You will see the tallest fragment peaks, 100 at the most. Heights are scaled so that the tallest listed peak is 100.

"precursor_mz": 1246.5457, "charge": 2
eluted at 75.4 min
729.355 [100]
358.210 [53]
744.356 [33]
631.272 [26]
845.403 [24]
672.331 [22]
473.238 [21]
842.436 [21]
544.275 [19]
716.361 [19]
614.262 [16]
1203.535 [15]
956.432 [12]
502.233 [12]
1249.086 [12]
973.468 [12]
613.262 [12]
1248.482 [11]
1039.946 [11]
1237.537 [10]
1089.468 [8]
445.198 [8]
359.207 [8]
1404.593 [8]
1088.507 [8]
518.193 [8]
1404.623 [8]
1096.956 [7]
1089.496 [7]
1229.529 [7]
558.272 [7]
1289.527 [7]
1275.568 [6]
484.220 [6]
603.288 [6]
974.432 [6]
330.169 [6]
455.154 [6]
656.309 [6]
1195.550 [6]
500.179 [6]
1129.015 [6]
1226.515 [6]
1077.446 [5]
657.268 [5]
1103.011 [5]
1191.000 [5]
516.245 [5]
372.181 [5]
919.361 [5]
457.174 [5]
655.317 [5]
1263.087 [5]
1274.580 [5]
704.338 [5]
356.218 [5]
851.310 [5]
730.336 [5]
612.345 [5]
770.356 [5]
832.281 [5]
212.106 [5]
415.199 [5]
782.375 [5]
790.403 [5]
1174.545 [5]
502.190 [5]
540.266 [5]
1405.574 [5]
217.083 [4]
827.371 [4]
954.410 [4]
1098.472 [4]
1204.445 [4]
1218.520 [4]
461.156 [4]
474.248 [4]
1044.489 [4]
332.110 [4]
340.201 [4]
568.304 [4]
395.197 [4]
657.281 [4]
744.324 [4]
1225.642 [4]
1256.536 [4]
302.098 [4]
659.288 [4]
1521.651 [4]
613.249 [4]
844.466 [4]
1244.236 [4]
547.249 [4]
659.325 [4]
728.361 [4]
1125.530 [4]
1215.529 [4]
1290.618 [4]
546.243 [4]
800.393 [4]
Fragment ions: 358.21 y(3); 473.24 y(4); 544.28 y(5); 672.33 y(6); 729.36 y(7); 842.44 y(8); 973.47 y(9); 1088.51 y(10); 1203.54 y(11); 1274.58 y(12); 1096.96 y(20)++; 415.20 b(3); 502.23 b(4); 631.27 b(5); 744.36 b(6); 845.40 b(7); 974.43 b(8); 1089.47 b(9); 1218.52 b(10); 1404.59 b(12); 340.20 y(3)-H2O; 655.32 y(6)-NH3; 484.22 b(4)-H2O; 613.26 b(5)-H2O; 956.43 b(8)-H2O; 716.36 a(6); 1237.54 prec-H2O++; 212.11 PN internal; 217.08 SE internal; 302.10 ADD internal; 330.17 SEL internal; 332.11 DSE internal; 445.20 DSEL internal; 518.19 WDSE internal
Plausible peptides: {"LWDSELTEDEADDMIGQADPNK": "99%"}
Modifications: none
Formula: C104H158N26O43S
Mass error: +2.9 ppm
Bond coverage: 18 of 21
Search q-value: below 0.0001
Stretches of unproven order: L1-W2, P20-K22

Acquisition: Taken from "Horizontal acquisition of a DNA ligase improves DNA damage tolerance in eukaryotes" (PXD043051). Material from Adineta vaga was analysed. Experimental condition: material: whole animal soluble protein extract. The protease here was trypsin. Spectra were acquired on timsTOF Pro.